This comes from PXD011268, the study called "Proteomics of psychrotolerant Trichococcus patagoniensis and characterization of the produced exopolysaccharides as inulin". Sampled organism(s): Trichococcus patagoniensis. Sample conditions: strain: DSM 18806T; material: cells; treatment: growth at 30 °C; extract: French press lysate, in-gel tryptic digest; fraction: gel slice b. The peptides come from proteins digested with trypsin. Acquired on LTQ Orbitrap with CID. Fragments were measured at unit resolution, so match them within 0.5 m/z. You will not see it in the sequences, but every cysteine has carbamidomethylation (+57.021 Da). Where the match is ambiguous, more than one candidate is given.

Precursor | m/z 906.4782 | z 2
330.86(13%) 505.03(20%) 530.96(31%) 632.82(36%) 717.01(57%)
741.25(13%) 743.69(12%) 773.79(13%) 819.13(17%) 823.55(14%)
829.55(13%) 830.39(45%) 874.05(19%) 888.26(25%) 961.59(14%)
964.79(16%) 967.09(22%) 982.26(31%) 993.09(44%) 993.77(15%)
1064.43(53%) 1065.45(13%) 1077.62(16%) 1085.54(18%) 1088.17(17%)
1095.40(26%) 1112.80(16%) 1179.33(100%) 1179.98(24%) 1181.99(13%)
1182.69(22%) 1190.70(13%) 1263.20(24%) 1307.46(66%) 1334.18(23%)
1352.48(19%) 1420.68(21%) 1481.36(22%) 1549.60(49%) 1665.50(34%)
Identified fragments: y3 = 330.86, b4 = 505.03, y5 = 530.96, y7 = 717.01, b7 = 819.13, y8 = 830.39, b8 = 982.26, y9 = 993.09, y10 = 1064.43, y10 isotope = 1065.45, b9 = 1095.40, y11 = 1179.33, y12 = 1307.46, b12 = 1352.48, y13 = 1420.68, b13 = 1481.36, y14 = 1549.60, b15 = 1665.50
Candidates, best first:
1. YVELQDAYLSVAEALK (prob. 99%)
Modifications: none; Chemical formula: C83H130N18O27; Backbone bonds with an ion: 12 of 15; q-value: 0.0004; Protein match: CTP synthase (pyrG, A0A2T5IF39); Precursor neutral mass: 1810.942 Da; Residues whose order the peaks leave open: Y1-V2, S10-V11, A14-L15